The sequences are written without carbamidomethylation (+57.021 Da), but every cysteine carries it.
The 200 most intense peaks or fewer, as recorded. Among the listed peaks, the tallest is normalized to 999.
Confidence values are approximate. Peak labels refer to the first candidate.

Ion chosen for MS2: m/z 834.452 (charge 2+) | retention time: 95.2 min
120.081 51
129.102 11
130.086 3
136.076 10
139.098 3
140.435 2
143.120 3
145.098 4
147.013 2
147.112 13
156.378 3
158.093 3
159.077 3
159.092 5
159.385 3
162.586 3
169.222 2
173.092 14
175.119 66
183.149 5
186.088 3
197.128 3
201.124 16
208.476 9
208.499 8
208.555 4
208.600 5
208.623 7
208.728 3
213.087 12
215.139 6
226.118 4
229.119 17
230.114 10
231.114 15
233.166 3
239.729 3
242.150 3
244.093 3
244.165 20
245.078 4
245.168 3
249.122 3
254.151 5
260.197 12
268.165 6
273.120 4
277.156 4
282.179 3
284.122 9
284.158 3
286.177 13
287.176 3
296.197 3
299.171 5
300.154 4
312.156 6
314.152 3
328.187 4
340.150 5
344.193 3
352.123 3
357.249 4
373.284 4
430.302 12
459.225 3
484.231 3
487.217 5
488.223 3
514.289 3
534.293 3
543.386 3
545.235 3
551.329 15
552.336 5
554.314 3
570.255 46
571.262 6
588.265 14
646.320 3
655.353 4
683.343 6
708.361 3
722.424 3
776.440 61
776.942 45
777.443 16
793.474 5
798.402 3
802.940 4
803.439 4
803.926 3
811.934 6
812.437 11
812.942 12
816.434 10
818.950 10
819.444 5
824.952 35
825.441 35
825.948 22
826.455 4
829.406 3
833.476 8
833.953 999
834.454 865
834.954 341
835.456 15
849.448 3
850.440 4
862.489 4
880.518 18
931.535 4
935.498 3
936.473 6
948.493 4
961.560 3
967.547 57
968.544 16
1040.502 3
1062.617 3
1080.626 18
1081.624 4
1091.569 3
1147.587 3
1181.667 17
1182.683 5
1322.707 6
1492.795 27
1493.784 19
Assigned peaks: 147.112: y1, 260.197: y2, 373.284: y3, 430.302: y4, 543.386: y5, 793.474: y7, 880.518: y8, 967.547: y9, 1080.626: y10, 1181.667: y11, 340.150: b3, 487.217: b4, 588.265: b5, 129.102: y1-H2O, 130.086: y1-NH3, 862.489: y8-H2O, 1062.617: y10-H2O, 570.255: b5-H2O, 683.343: b6-H2O, 312.156: a3, 459.225: a4, 825.441: p-H2O 2+, 120.081: Imm-F, 136.076: Imm-Y, 571.262: b5-H2O 13C, 825.948: p-H2O 2+ 13C, 826.455: p-H2O 2+ 13C2, 968.544: y9 13C, 1081.624: y10 13C
Match: [-17.0265]-QDLFTLSSSYLGLLK
Reliability: 0.99
Molecular formula: C78H122N16O24; Share of listed intensity explained: 12%; Cleavages seen: 11 of 14; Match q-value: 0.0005; Precursor neutral mass: 1666.889 Da

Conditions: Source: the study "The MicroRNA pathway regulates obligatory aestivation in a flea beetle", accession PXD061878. The sample material stems from Psylliodes chrysocephalus. Sample details: material: whole body, adult females (pool of 4). Proteins were subjected to digestion with trypsin. How were the spectra acquired? On Q Exactive, using HCD.